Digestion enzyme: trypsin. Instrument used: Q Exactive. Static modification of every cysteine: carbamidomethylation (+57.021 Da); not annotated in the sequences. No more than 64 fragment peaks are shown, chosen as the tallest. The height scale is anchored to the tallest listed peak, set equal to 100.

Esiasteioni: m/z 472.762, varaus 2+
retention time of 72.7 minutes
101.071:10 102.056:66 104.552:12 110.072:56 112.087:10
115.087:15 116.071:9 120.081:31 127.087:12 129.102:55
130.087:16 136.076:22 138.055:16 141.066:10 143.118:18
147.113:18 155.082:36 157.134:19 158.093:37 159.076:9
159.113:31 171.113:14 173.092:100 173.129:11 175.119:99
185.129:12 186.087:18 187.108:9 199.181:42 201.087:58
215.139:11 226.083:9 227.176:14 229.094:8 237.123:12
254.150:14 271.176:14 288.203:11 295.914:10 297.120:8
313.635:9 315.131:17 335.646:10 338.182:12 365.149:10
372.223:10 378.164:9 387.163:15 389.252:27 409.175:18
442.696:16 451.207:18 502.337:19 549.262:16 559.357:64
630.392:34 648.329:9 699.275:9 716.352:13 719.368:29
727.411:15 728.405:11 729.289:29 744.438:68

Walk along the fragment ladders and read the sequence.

The precursor, m/z 472.762 with charge state 2+, has neutral mass 943.509 Da.

We read the y series from the C-terminus, starting from water plus a proton (19.018):
y1 175.119: +156.101 = R
y2 288.203: +113.084 = L/I
y3 389.252: +101.049 = T
y4 502.337: +113.085 = L/I
y5 559.357: +57.020 = G
y6 630.392: +71.035 = A
y7 744.438: +114.046 = N
Interval from the last y ion to the full peptide (MH+): 200.08 = a gap that may be A + E (this step gives no order)

b series, reading in from the N-terminus, initial value a proton (1.007):
b2 201.087: +200.080 = a gap that may be A + E (this step gives no order)
b3 315.131: +114.044 = N

Reading, N- to C-terminus: {200.080}NAGLTLR (unresolved stretches are given as masses). L = Leu or Ile.

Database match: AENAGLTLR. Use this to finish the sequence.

Gap 200.080 -> AE (200.080)
The whole peptide comes to 943.509 Da, against 943.509 measured.

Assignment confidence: confident
Labelled peaks:
ion	m/z
y1 +R	175.12
y2 +L	288.20
y3 +T	389.25
y4 +L	502.34
y5 +G	559.36
y6 +A	630.39
y7 +N	744.44
b2 +AE	201.09
b3 +N	315.13
y1-NH3	158.09
y2-NH3	271.18
y3-NH3	372.22
y7-NH3	727.41
b3-H2O	297.12
a2	173.09
Imm-E	102.06
Imm-R-NH3	112.09